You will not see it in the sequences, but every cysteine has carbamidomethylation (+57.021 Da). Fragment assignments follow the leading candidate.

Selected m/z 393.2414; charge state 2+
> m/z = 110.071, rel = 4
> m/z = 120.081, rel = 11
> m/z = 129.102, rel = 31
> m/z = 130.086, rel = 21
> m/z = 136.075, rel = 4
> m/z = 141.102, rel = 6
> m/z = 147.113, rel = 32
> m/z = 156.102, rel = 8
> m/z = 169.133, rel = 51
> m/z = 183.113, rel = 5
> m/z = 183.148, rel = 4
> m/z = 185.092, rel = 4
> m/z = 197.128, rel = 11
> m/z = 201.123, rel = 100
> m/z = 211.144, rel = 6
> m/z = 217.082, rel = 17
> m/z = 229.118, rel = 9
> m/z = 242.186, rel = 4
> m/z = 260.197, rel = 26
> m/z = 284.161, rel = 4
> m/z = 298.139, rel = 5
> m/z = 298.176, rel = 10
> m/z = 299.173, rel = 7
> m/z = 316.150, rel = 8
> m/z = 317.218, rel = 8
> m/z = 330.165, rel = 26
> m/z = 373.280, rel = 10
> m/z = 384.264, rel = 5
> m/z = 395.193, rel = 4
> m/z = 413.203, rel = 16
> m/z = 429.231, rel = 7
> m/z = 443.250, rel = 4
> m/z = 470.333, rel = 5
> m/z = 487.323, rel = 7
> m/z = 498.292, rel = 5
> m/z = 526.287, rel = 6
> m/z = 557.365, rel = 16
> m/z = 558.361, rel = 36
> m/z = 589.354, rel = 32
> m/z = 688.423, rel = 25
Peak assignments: 147.113 y1 +K, 260.197 y2 +L, 373.280 y3 +L, 470.333 y4 +P, 557.365 y5 +S, 229.118 b2 +DI, 316.150 b3 +S, 413.203 b4 +P, 526.287 b5 +L, 129.102 y1-H2O, 130.086 y1-NH3, 242.186 y2-H2O, 298.139 b3-H2O, 395.193 b4-H2O, 201.123 a2, 498.292 a5, 183.148 int PL-CO, 185.092 int SP, 211.144 int PL, 298.176 int ISP
Interpretation: DISPLLK
Estimated probability: 95%
Lower-ranked matches: n/a
Modified residues: none; Molecular formula: C36H64N8O11; Theoretical neutral mass: 784.4695 Da; Share of listed intensity explained: 54%; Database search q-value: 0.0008

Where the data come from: Sample from Mus musculus. The proteins were cleaved with trypsin. Acquired on Orbitrap Exploris 480 with HCD.